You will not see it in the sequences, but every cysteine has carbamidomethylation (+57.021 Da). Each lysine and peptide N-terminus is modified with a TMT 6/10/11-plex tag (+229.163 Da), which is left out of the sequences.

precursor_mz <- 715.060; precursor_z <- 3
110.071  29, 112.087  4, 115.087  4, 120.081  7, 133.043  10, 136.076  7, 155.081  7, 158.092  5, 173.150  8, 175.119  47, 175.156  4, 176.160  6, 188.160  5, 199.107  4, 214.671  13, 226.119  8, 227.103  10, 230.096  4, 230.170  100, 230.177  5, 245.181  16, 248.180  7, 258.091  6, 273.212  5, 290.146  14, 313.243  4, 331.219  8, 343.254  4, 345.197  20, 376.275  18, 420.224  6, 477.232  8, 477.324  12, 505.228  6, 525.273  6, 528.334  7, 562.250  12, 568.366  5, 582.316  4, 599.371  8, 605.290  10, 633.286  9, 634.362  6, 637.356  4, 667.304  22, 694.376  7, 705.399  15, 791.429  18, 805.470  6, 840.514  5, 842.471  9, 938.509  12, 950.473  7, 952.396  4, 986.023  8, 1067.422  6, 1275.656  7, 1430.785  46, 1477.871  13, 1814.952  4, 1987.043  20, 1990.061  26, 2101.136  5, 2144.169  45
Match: TTTTAVISKDFTEDR [0.90]
PTMs: only the fixed ones | Molecular formula: C87[13C]8H157N21[15N]2O32 | Matched intensity: 29% | Backbone bonds with an ion: 6 of 14 | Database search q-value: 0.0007 | Protein match: Diphosphomevalonate decarboxylase (MVD, P53602) | Protein positions: 50-64 | Species: Homo sapiens | Measured neutral mass: 2142.158 Da | Residues the ladder does not order: V6-D10, F11-E13
Ions assigned: {"y1": 175.119, "y2": 290.146, "y5": 667.304, "b1": 331.219, "b4": 634.362, "b5": 705.399, "y1-NH3": 158.092, "imm(R-NH3)": 112.087, "imm(F)": 120.081, "tag ion": 230.170}

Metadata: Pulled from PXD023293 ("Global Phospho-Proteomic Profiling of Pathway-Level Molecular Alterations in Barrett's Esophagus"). The sample under study is from Homo sapiens. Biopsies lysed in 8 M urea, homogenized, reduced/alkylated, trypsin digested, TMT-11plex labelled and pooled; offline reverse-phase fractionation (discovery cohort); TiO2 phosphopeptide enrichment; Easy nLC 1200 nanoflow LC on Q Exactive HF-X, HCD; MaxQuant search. Sample details: material: esophageal biopsy; multiplexed: Barrett's esophagus, paired adjacent normal and non-Barrett's control biopsies. Digestion of the proteins employed trypsin. Source instrument: Q Exactive HF-X. Processing: isotope clusters collapsed and converted to charge 1; other peaks left as measured.